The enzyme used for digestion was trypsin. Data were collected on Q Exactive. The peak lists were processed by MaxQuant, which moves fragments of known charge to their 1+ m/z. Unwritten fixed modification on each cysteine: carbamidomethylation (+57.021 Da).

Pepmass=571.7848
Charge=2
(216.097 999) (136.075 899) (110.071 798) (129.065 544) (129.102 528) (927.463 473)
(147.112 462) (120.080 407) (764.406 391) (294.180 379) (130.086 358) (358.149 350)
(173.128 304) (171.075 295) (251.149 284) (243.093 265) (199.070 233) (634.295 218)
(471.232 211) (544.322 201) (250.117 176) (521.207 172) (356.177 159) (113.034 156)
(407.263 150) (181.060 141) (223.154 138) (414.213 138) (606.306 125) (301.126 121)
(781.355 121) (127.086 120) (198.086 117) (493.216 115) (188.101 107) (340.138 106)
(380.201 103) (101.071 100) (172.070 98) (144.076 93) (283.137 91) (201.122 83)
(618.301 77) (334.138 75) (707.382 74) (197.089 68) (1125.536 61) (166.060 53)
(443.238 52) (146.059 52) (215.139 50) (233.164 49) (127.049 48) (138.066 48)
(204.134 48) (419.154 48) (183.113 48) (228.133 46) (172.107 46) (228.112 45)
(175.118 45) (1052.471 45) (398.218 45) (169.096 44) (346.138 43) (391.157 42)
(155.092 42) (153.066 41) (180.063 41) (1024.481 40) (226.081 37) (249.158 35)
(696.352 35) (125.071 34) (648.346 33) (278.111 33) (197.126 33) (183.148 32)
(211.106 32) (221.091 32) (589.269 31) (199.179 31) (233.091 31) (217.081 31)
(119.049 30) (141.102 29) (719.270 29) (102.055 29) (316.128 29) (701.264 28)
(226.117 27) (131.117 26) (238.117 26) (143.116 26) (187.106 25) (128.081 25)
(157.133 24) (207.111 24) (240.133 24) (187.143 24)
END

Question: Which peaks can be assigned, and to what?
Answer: 147.112 (y1), 294.180 (y2), 407.263 (y3), 544.322 (y4), 707.382 (y5), 764.406 (y6), 927.463 (y7), 216.097 (b2), 129.102 (y1-H2O), 130.086 (y1-NH3), 1024.481 (y8-NH3), 198.086 (b2-H2O), 199.070 (b2-NH3), 419.154 (b4-NH3), 719.270 (b6-NH3), 188.101 (a2), 221.091 (internal-YG), 223.154 (internal-HL-CO), 250.117 (internal-NY-CO), 251.149 (internal-HL), 278.111 (internal-NY), 301.126 (internal-YH), 358.149 (internal-GYH), 398.218 (internal-HLF), 414.213 (internal-YHL), 471.232 (internal-GYHL), 110.071 (Imm-H), 120.080 (Imm-F), 136.075 (Imm-Y)

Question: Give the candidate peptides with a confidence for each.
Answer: TNYGYHLFK - 0.99

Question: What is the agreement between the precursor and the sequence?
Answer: Referenced to the computed m/z of 571.7851, the error is -0.5 ppm.

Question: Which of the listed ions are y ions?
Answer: y1, y2, y3, y4, y5, y6 and y7.

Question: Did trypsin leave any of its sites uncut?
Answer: No site was missed.

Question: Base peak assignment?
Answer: m/z 216.097: b2, the first 2 residues (TN), charge 1+.